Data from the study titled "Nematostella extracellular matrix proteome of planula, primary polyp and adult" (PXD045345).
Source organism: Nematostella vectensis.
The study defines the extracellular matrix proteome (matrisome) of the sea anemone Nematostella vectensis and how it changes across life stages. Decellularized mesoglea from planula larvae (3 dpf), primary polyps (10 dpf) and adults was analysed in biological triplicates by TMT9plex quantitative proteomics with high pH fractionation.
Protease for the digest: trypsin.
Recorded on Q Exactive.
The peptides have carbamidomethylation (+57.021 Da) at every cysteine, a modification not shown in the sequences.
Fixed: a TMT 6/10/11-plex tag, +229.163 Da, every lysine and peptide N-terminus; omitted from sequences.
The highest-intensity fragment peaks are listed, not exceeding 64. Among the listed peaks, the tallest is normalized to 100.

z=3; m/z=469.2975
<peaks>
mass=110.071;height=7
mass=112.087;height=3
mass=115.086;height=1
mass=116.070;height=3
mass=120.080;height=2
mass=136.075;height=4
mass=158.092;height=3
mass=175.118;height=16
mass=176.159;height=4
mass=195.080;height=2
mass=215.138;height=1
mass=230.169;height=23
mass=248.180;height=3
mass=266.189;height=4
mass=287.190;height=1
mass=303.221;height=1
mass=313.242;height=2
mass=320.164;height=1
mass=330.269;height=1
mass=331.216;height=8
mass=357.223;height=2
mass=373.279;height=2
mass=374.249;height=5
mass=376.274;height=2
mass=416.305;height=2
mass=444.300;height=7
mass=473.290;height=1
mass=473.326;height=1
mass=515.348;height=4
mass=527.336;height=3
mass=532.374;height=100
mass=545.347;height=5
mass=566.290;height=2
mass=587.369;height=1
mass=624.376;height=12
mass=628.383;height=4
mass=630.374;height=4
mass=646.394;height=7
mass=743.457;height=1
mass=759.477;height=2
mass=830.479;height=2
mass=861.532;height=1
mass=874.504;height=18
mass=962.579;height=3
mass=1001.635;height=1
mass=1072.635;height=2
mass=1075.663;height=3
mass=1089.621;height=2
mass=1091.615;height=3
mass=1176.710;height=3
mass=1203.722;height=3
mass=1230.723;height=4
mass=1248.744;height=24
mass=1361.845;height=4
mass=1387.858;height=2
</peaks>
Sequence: TITTLDKR (prob. 99%)
PTMs: only the fixed ones
Calculated monoisotopic mass: 1404.8706 Da
Precursor mass error: +0.0 ppm
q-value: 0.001
Protein match: DnaJ homolog subfamily A member 1 (NEMVEDRAFT_v1g241689, A7RZ26)
Protein positions: 277-284
Protein's organism: Nematostella vectensis
Peak assignments: {"532.374": "y2", "230.169": "tag ion", "874.504": "b6", "175.118": "y1", "331.216": "b1", "646.394": "b4", "444.300": "b2", "545.347": "b3", "515.348": "y2-NH3", "630.374": "y3-NH3", "628.383": "b4-H2O", "1075.663": "y7", "962.579": "y6", "112.087": "imm(R-NH3)", "158.092": "y1-NH3", "527.336": "b3-H2O", "416.305": "a2", "759.477": "b5", "303.221": "a1", "861.532": "y5", "215.138": "int. IT", "473.290": "int. DK", "743.457": "y4-NH3"}